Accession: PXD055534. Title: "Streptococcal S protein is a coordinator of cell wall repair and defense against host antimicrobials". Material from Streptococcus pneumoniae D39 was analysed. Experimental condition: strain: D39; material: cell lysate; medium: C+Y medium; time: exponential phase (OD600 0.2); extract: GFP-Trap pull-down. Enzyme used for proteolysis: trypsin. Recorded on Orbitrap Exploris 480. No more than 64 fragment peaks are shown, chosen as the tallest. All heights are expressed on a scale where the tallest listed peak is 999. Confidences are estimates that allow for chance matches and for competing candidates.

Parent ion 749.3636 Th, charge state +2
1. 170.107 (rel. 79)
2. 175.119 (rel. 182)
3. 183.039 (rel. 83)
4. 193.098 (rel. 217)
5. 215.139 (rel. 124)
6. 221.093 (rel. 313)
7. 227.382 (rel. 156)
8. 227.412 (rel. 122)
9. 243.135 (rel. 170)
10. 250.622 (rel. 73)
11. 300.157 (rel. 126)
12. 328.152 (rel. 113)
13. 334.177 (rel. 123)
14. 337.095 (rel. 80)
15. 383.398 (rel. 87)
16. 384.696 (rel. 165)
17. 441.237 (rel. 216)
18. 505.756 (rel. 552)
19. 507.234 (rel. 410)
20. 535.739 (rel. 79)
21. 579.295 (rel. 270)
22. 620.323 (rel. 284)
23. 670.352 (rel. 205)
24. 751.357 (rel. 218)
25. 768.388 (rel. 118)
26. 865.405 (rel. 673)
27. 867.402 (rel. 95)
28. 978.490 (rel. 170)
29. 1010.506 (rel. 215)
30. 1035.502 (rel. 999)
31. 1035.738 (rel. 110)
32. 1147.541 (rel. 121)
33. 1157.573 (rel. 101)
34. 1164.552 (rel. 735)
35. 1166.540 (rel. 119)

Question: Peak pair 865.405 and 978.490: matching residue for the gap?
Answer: Subtraction gives 113.085, which matches the residue mass of leucine or isoleucine (L/I) (113.084).

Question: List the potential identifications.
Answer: GYIEGLNMLSNMR (0.99)

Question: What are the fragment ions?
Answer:
| m/z | ion |
|---|---|
| 175.119 | y1 |
| 193.098 | a2 |
| 215.139 | int IE-CO |
| 221.093 | b2 |
| 243.135 | int IE |
| 300.157 | int IEG |
| 334.177 | b3 |
| 507.234 | y4 |
| 620.323 | y5 |
| 751.357 | y6 |
| 865.405 | y7 |
| 978.490 | y8 |
| 1035.502 | y9 |
| 1147.541 | y10-NH3 |
| 1164.552 | y10 |

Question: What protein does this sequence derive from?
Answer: alanine transaminase (SPD_1791, A0A0H2ZPC0), residues 263 to 275.